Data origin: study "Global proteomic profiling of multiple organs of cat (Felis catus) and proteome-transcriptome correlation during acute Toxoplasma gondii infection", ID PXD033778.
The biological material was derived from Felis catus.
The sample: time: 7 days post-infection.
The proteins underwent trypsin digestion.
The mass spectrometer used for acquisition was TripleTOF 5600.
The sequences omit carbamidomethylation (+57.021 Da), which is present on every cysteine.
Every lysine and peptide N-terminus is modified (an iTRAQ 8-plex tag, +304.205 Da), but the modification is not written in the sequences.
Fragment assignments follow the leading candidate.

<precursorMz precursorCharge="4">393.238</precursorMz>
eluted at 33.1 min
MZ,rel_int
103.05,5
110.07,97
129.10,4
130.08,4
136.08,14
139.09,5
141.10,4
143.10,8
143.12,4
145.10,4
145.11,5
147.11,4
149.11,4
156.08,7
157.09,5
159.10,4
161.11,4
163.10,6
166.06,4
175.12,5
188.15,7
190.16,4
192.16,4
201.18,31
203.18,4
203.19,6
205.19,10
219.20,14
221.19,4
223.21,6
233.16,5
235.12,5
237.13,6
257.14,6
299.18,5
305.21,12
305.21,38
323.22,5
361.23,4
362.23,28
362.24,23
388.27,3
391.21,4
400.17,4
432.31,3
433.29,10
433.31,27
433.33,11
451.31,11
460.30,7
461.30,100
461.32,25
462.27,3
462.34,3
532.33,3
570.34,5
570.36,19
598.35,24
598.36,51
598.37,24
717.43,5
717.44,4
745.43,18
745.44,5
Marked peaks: 451.31 (y1+ +K), 362.23 (b1+ +G), 461.30 (b2+ +V), 598.36 (b3+ +H), 745.43 (b4+ +F), 433.31 (a2+), 570.36 (a3+), 717.43 (a4+), 110.07 (immonium H), 305.21 (whole tag)
First choice: GVHFIFNK
Probability: 0.98
Mods: only the fixed ones
Calculated mass: 1568.9289 Da
Matched intensity: 47%
From protein: NADPH oxidase 2 (CYBB, A0ABI7VUM0)
Protein positions: 560-567
Taxon: Felis catus
Observed mass: 1568.923 Da
Residues the ladder does not order: I5-N7